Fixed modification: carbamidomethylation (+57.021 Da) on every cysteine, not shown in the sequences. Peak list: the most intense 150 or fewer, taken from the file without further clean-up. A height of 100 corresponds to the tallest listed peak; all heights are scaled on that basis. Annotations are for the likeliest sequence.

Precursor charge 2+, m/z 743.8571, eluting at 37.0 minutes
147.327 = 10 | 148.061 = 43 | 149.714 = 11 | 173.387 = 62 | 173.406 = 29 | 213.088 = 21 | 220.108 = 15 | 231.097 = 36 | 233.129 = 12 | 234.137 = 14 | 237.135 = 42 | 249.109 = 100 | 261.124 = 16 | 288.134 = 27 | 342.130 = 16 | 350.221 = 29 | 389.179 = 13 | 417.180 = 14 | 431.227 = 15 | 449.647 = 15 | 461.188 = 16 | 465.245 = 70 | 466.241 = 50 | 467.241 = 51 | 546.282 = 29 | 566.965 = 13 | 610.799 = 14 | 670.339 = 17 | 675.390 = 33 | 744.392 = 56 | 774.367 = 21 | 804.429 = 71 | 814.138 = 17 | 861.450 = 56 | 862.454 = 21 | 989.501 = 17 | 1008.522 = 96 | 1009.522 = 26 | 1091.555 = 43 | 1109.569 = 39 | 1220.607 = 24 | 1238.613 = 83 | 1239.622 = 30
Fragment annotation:
* 249.11 = y2
* 1008.52 = b9
* 1238.61 = b11
* 804.43 = b7
* 465.25 = b4
* 861.45 = b8
* 148.06 = y1
* 1091.56 = b10-H2O
* 237.14 = b2
* 1109.57 = b10
* 231.10 = y2-H2O
* 675.39 = b6
* 1239.62 = b11+i
* 350.22 = b3
* 546.28 = b10-H2O(2+)
* 1009.52 = b9+i
* 1220.61 = b11-H2O
* 862.45 = b8+i
* 213.09 = internal DP
* 670.34 = b12(2+)
* 461.19 = y4-H2O
* 431.23 = b8(2+)
* 610.80 = b11-H2O(2+)
Peptide: VHIDPLEGFTETE
Est. probability: 0.99
Modified residues: none; Monoisotopic mass: 1485.6987 Da; Error: +0.6 ppm; Matched intensity: 67%; Source protein: Succinate--CoA ligase [ADP-forming] subunit beta (sucC, A0A0D8FTE7); Location: 139-151; Taxon: Ferrimicrobium acidiphilum; Neutral mass: 1485.700 Da; Termini: one end was not made by the enzyme; Order not shown by the fragments: V1-H2, P5-L6

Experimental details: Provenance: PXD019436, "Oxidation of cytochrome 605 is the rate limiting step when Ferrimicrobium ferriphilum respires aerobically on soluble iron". Biological source: Ferrimicrobium acidiphilum DSM 19497. The sample: run type: fraction series; strain: DSM 19497; material: cells; fraction: basic reverse phase fraction 06. Proteins were proteolysed with trypsin. MS instrument: Orbitrap Fusion | fragmentation: HCD.